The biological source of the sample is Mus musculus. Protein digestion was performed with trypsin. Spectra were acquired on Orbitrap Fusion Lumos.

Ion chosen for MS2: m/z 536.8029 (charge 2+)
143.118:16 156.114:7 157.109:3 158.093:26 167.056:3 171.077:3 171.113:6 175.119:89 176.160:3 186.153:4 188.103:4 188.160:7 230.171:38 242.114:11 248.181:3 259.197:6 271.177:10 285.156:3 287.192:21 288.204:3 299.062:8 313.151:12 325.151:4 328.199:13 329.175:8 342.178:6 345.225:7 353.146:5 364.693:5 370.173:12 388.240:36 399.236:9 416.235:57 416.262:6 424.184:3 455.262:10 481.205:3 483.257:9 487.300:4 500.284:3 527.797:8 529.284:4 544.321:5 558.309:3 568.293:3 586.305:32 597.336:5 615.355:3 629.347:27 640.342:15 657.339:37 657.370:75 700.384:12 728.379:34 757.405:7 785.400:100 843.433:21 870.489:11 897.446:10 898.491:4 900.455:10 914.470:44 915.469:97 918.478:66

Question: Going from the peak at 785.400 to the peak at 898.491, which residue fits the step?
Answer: Subtraction gives 113.091, which matches the residue mass of leucine or isoleucine (L/I) (113.084).

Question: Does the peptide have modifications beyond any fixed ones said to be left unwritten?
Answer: Yes, this peptide carries a TMT 6/10/11-plex tag on the N-terminus and oxidation on P3.

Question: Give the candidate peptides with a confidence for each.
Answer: {"[TMT6plex]-GEP[Oxidation]GAAGIR": "90%"}

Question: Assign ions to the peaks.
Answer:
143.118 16 internal GI-CO
156.114 7 none
157.109 3 y1-H2O
158.093 26 y1-NH3
167.056 3 none
171.077 3 internal P[Oxidation]G
171.113 6 internal GI
175.119 89 y1
176.160 3 none
186.153 4 none
188.103 4 none
188.160 7 none
230.171 38 cleaved tag
242.114 11 internal P[Oxidation]GA
248.181 3 none
259.197 6 a1
271.177 10 y2-NH3
285.156 3 none
287.192 21 b1
288.204 3 y2
299.062 8 none
313.151 12 internal P[Oxidation]GAA
325.151 4 none
328.199 13 y3-NH3
329.175 8 none
342.178 6 none
345.225 7 y3
353.146 5 none
364.693 5 none
370.173 12 internal P[Oxidation]GAAG
388.240 36 a2
399.236 9 y4-NH3
416.235 57 b2
416.262 6 y4
424.184 3 none
455.262 10 none
481.205 3 none
483.257 9 internal P[Oxidation]GAAGI
487.300 4 y5
500.284 3 none
527.797 8 prec-H2O 2+
529.284 4 b3
544.321 5 y6
558.309 3 a4
568.293 3 b4-H2O
586.305 32 b4
597.336 5 none
615.355 3 none
629.347 27 a5
640.342 15 y7-NH3
657.339 37 b5
657.370 75 y7
700.384 12 a6
728.379 34 b6
757.405 7 a7
785.400 100 b7
843.433 21 none
870.489 11 a8
897.446 10 none
898.491 4 b8
900.455 10 none
914.470 44 none
915.469 97 none
918.478 66 none

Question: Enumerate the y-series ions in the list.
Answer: y1, y2, y3, y4, y5, y6 and y7.

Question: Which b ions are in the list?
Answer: b1, b2, b3, b4, b5, b6, b7 and b8.